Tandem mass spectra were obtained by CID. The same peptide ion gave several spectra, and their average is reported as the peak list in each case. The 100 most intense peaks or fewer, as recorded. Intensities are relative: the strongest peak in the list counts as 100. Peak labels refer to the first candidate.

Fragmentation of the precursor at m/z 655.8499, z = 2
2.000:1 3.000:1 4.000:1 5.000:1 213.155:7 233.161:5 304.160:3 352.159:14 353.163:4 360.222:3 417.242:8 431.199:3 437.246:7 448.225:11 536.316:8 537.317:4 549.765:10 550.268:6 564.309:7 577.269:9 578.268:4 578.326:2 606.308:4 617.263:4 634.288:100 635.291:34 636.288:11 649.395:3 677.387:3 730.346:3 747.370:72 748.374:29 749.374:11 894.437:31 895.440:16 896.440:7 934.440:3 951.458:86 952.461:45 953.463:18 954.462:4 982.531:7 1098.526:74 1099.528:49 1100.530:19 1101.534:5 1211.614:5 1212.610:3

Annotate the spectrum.
448.225 y3; 577.269 y4; 634.288 y5; 747.370 y6; 894.437 y7; 951.458 y8; 1098.526 y9; 549.765 y9++; 1211.614 y10; 606.308 y10++; 213.155 b2; 360.222 b3; 417.242 b4; 564.309 b5; 677.387 b6; 431.199 y3-NH3; 617.263 y5-NH3; 730.346 y6-NH3; 934.440 y8-NH3; 536.316 a5; 649.395 a6; 352.159 int. FGF; 353.163 int. FGF 13C; 537.317 a5 13C; 550.268 y9++ 13C; 578.268 y4 13C; 635.291 y5 13C; 636.288 y5 13C2; 748.374 y6 13C; 749.374 y6 13C2; 895.440 y7 13C; 896.440 y7 13C2; 952.461 y8 13C; 953.463 y8 13C2; 954.462 y8 13C3; 1099.528 y9 13C; 1100.530 y9 13C2; 1101.534 y9 13C3; 1212.610 y10 13C

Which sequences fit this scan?
VLFGFLGEC[Carbamidomethyl]LR
ID confidence: firm